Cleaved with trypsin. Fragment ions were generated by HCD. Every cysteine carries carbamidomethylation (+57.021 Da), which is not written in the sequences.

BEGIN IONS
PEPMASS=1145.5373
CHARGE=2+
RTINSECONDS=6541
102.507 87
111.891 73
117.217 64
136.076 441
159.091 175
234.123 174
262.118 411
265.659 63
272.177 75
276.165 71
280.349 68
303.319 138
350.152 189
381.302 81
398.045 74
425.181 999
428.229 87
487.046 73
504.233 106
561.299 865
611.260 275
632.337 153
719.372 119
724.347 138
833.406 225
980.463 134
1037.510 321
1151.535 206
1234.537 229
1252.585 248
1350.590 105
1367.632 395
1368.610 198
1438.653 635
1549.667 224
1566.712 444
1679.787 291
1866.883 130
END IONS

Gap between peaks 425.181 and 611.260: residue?
The interval measures 186.079 and matches tryptophan (W), residue mass 186.079.

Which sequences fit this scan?
NFYWLQADTNGFNSAPSTTR
Match probability: 99%

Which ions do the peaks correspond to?
136.076: imm. Y; 159.091: imm. W; 234.123: a2; 262.118: b2; 276.165: y2; 425.181: b3; 428.229: internal-WLQ; 561.299: y5; 611.260: b4; 632.337: y6; 719.372: y7; 724.347: b5; 833.406: y8; 980.463: y9; 1037.510: y10; 1151.535: y11; 1252.585: y12; 1350.590: y13-NH3; 1367.632: y13; 1438.653: y14; 1549.667: y15-NH3; 1566.712: y15; 1679.787: y16